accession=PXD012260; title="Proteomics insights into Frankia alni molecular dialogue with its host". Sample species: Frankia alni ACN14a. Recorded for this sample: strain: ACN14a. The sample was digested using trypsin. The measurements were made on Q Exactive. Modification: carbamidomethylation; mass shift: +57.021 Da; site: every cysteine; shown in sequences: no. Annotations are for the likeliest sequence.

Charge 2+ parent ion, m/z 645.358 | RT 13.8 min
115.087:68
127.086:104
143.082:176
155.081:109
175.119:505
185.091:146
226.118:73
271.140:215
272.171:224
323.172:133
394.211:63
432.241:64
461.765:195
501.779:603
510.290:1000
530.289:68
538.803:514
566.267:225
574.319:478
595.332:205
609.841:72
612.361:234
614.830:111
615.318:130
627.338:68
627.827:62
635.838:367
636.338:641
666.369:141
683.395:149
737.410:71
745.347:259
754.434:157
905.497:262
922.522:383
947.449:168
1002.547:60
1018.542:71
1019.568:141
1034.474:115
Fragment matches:
y1 +R	175.119
y2 +P	272.171
y5 +PSR	612.361
y6 +A	683.395
y7 +A	754.434
y9 +PA	922.522
y9 2+	461.765
y10 +P	1019.568
y10 2+	510.290
y11 2+ +G	538.803
y12 2+ +A	574.319
y13 2+ +A	609.841
b2 +AA	143.082
b4 +AG	271.140
b12	1018.542
y5-NH3	595.332
y6-NH3	666.369
y7-NH3	737.410
y9-NH3	905.497
y10-NH3	1002.547
y10-NH3 2+	501.779
y11-NH3 2+	530.289
a2	115.087
int GP-CO	127.086
int GP	155.081
int PS	185.091
int AGP	226.118
int AGPP	323.172
Putative peptide: AAAGPPAAAPSRPR
Match confidence: confident, 99%
Calculated mass: 1288.7000 Da; Cleavages seen: 10 of 13; Source protein: Protein translocase subunit SecD (secD, Q0RNU3); Observed mass: 1288.701 Da; Order not fixed by the main ion series: P6-A7, P10-R12